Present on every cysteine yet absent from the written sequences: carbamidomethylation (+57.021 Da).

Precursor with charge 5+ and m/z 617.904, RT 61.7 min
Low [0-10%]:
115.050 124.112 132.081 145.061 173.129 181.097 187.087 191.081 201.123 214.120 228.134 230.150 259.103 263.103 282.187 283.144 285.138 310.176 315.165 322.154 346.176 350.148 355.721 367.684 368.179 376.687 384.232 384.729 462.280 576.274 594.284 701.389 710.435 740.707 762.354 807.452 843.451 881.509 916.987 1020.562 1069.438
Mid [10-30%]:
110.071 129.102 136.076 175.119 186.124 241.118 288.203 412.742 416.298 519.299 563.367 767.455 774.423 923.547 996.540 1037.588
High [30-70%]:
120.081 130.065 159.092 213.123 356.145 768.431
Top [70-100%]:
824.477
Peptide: GGSTKYWSGNSEFHFYSINVGGFFKLR (90%)
Modifications: none
Calculated mass: 3084.4882 Da
Share of listed intensity explained: 56%
Protein match: Tumor necrosis factor ligand superfamily member 11 (TNFSF11, O14788)
Organism: Homo sapiens
Precursor neutral mass: 3084.484 Da
Stretches of unproven order: S3-Y6, W7-H14, F15-I18
Peak labels: 110.071 imm. H; 115.050 b2; 120.081 imm. F; 136.076 imm. Y; 145.061 int(GS); 159.092 imm. W; 173.129 int(SI-CO); 175.119 y1; 186.124 int(NV-CO); 201.123 int(SI); 214.120 int(NV); 228.134 int(IN); 230.150 int(TK); 259.103 int(SGN); 282.187 y4++; 288.203 y2; 315.165 int(SIN); 322.154 int(YW-CO); 350.148 int(YW); 355.721 y5++; 384.232 y6++; 412.742 y7++; 416.298 y3; 462.280 y8++; 519.299 y9++; 563.367 y4; 576.274 b6-H2O; 594.284 b6; 710.435 y5; 762.354 b7-H2O; 767.455 y6; 774.423 y13++; 807.452 y7-NH3; 824.477 y7; 923.547 y8; 1020.562 y9-NH3; 1037.588 y9

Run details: The sample originates from Homo sapiens. Protein cleavage by trypsin. Peptides were fragmented with HCD.